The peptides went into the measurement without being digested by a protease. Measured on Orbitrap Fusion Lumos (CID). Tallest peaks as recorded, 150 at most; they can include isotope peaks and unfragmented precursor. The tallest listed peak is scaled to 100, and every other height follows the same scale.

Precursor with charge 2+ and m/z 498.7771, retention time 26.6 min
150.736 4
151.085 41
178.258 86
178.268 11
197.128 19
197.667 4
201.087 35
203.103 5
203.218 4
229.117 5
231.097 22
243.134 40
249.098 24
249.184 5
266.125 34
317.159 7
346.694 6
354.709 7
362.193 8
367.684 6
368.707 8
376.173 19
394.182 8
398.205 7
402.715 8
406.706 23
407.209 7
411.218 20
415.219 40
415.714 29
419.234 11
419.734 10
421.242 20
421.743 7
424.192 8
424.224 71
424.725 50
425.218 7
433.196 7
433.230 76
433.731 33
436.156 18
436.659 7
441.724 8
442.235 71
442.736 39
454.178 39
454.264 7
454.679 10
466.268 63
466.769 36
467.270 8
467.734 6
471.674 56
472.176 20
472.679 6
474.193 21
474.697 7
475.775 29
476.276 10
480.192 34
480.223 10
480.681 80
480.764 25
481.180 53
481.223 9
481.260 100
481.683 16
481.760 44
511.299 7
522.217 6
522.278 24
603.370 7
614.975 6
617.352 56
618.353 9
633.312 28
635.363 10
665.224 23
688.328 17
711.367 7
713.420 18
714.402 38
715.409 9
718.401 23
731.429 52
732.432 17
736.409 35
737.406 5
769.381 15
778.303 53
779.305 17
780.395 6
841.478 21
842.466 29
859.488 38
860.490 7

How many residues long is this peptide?
The peptide has 8 residues.

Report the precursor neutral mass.
995.540 Da, the result of (m/z minus 1.00728) times 2.

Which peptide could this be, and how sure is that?
HQQKLTEI
How sure: near certain

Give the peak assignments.
ion	m/z
y3	362.193
y5	603.370
y6	731.429
y7	859.488
b2	266.125
b3	394.182
b4	522.278
b5	635.363
b6	736.409
b6++	368.707
b7++	433.230
y2-H2O	243.134
y6-H2O	713.420
y6-NH3	714.402
y7-H2O	841.478
y7-NH3	842.466
y7-H2O++	421.242
b2-NH3	249.098
b3-H2O	376.173
b5-H2O	617.352
b6-H2O	718.401
b7-H2O++	424.224
y7-H2O++ iso1	421.743
b7-H2O++ iso1	424.725
b7++ iso1	433.731
b5-H2O iso1	618.353
y6-NH3 iso1	715.409
y6 iso1	732.432
b6 iso1	737.406
y7 iso1	860.490

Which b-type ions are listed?
b2, b3, b4, b5, b6 and b7.

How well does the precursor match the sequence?
With a calculated m/z of 498.7773, the error comes to -0.3 ppm.

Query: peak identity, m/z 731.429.
That's y6 at m/z 731.429, in other words the last 6 residues (QKLTEI), charge 1+.

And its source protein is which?
Thyroid receptor-interacting protein 11 (TRIP11, Q15643), residues 243 to 250.